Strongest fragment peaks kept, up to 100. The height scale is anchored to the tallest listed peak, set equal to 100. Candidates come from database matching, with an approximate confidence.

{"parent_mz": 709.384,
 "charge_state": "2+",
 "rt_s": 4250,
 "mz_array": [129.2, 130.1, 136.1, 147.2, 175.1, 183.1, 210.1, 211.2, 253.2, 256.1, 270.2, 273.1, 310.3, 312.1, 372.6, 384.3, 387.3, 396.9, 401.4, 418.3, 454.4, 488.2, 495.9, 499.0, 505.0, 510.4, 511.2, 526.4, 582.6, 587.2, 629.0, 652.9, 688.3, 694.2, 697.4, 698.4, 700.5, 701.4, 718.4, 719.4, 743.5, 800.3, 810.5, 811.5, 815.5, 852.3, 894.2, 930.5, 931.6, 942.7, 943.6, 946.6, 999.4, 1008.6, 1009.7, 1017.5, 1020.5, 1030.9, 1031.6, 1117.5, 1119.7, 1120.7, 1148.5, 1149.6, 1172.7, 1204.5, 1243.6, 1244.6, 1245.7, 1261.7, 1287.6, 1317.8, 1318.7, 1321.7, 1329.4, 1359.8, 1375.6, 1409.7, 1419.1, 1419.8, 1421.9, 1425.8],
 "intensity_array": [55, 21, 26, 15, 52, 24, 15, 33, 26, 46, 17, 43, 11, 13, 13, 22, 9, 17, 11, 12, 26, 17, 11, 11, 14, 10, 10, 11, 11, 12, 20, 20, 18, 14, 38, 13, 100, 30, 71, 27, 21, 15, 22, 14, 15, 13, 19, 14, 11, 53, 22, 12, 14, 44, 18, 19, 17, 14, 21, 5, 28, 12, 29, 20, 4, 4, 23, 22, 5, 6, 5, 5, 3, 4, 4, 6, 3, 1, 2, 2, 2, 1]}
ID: IRFWDLVSPER
Conf.: 99%
Elemental formula: C66H100N18O17
Intensity explained: 27%
Precursor neutral mass: 1416.753 Da
Order not shown by the fragments: F3-W4, P9-E10
Interpreted peaks:
* 175.1 = y1+
* 253.2 = b2-NH3+
* 270.2 = b2+
* 384.3 = y3-NH3+
* 401.4 = y3+
* 488.2 = y4+
* 587.2 = y5+
* 652.9 = y10++
* 718.4 = b5+
* 719.4 = b5+ M+1
* 815.5 = y7+
* 930.5 = b7+
* 1017.5 = b8+
* 1148.5 = y9+
* 1149.6 = y9+ M+1
* 1243.6 = b10+
* 1244.6 = b10+ M+1
* 1287.6 = y10-NH3+

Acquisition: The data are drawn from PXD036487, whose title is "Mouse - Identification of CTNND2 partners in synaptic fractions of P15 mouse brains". Taxon: Mus musculus. The proteins were cleaved with trypsin. The spectra come from Orbitrap Fusion, and fragmentation was by HCD. Fragment tolerance: 0.5 m/z.